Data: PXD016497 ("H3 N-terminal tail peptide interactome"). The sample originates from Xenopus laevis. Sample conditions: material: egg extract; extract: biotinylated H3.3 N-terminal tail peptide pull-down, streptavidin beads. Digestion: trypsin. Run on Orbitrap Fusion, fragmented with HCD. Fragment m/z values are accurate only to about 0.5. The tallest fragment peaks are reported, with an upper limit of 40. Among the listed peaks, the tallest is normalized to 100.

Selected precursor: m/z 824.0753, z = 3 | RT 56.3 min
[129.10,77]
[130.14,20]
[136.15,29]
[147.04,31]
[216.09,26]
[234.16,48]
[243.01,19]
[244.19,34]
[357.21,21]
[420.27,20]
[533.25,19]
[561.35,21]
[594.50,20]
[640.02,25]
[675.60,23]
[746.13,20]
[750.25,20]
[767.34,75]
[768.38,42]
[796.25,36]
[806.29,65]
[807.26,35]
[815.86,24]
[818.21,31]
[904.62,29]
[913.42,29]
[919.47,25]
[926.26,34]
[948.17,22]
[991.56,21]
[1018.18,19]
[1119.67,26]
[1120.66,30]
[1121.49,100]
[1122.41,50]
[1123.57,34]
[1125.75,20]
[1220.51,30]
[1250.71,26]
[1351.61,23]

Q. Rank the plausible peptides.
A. {"REENYNISDVMSKEEILSVSK": 0.99}

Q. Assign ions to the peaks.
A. a1 or y1-H2O (129.10); imm(Y) (136.15); y1 (147.04); y2-H2O (216.09); y2 (234.16); y4 (420.27); y5 (533.25); b9++ (561.35); y12++ (675.60); b6 (806.29); b6 iso1 (807.26); parent-H2O+++ (818.21); y8 or b15-NH3++ (904.62); b7 (919.47); y10 (1119.67); b9 (1121.49); b9 iso1 (1122.41); b10 (1220.51); y11 (1250.71); b11 (1351.61)